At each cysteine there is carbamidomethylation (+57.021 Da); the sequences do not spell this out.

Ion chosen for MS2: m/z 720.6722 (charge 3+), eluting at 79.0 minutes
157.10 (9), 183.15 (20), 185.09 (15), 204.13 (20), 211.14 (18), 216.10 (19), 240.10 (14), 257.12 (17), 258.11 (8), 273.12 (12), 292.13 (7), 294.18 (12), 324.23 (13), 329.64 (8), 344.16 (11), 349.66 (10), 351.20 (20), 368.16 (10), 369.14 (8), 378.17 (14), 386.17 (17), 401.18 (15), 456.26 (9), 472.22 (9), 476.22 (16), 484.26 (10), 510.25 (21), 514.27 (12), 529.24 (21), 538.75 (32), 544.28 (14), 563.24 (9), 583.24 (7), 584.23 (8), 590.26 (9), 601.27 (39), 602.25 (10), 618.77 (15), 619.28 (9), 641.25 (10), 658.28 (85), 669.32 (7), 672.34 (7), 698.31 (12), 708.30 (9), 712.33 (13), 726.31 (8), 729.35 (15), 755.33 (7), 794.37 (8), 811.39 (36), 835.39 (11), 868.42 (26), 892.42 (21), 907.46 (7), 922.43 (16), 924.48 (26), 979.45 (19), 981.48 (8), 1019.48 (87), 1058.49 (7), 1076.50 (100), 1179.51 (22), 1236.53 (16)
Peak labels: no ion series assigned
First choice: unidentified
Observed mass: 2158.995 Da

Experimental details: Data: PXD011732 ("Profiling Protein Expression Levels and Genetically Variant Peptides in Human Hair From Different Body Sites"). The sample derives from Homo sapiens. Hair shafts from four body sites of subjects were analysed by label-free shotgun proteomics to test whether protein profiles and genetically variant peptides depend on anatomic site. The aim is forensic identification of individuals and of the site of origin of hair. Proteins were proteolysed with trypsin. Instrument = Q Exactive; fragmentation = HCD.